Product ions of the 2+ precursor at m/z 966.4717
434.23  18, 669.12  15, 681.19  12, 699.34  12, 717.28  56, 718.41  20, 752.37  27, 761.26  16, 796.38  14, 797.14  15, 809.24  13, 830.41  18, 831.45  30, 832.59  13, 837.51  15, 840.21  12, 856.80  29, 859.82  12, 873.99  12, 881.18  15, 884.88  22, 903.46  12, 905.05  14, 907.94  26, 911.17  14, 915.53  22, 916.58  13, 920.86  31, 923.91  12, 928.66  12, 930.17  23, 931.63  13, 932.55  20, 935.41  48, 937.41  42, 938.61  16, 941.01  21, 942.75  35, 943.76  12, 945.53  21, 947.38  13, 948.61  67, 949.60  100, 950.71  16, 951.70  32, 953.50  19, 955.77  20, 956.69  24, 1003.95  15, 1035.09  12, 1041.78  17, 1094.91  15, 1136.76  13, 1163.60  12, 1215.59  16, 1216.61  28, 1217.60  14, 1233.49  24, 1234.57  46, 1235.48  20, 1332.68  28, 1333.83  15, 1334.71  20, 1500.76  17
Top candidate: DVNDGVVGAQM[+15.9949]IPSVSAEK - high, 90%
PTMs: oxidation on M11 | Error: -0.9 ppm | From protein: Probable bifunctional methylthioribulose-1-phosphate dehydratase/enolase-phosphatase E1 (KP509_28G007500, A0A8T2RB31) | Protein's organism: Ceratopteris richardii | Order taken from the database: D1-V6, G8-M11, P13-V15, S16-K19
What each peak is: 434.23 (y4) | 681.19 (b7-H2O) | 699.34 (b7) | 717.28 (y7) | 718.41 (y7 13C) | 809.24 (b9-H2O) | 830.41 (y8) | 937.41 (b10-H2O) | 938.61 (b10-H2O 13C) | 1215.59 (b12) | 1233.49 (y12) | 1332.68 (y13) | 1333.83 (y13 13C)

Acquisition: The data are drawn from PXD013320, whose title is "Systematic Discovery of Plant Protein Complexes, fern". The biological source of the sample is Ceratopteris richardii. Conditions of this sample: run type: fraction series; material: frond extract; extract: native extract, size exclusion chromatography. The proteins had been digested by trypsin. Data were collected on Orbitrap Fusion. The fragment scans are low resolution (about ±0.5 m/z).